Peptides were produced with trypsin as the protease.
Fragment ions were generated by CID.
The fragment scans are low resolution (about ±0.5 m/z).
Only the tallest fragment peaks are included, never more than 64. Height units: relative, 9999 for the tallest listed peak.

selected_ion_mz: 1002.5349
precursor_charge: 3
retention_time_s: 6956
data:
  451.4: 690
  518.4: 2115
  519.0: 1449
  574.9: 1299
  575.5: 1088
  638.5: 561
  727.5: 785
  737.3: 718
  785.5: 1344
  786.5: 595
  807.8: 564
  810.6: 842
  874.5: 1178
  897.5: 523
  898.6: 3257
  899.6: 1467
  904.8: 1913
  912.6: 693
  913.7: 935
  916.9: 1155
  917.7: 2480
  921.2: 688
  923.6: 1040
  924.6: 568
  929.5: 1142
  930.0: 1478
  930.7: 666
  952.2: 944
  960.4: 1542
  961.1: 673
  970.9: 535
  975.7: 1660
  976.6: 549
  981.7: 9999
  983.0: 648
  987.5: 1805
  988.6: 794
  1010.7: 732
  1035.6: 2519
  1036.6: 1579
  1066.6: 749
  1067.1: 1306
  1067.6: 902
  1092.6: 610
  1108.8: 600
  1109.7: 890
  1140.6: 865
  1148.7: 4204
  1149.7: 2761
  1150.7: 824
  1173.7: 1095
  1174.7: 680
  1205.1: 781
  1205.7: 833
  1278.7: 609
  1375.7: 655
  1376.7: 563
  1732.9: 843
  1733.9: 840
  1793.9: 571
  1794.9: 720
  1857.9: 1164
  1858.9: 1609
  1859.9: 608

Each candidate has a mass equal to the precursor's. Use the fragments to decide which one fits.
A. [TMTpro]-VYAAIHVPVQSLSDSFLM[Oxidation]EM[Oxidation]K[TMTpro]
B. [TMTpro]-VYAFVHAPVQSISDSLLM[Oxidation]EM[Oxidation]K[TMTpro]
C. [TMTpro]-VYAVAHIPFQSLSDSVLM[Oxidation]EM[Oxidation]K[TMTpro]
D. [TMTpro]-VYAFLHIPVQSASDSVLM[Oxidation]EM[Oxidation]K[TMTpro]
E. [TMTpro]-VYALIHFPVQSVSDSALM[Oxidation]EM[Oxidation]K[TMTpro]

Answer: D
Count the b and y ions that match: 9 for A, 9 for B, 12 for C, 20 for D and 13 for E.

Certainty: 99%
Marked peaks:
y1 451.4
y3 727.5
y4 874.5
y5 987.5
y7 1173.7
y9 1375.7
y14 1857.9
y14(2+) 929.5
b3 638.5
b4 785.5
b5 898.6
b6 1035.6
b6(2+) 518.4
b7 1148.7
b7(2+) 574.9
b14(2+) 916.9
b15(2+) 960.4
b17(2+) 1066.6
b18(2+) 1140.6
b4 isotope 786.5
b5 isotope 899.6
y5 isotope 988.6
b6 isotope 1036.6
b7 isotope 1149.7
y7 isotope 1174.7
y9 isotope 1376.7
y14 isotope 1858.9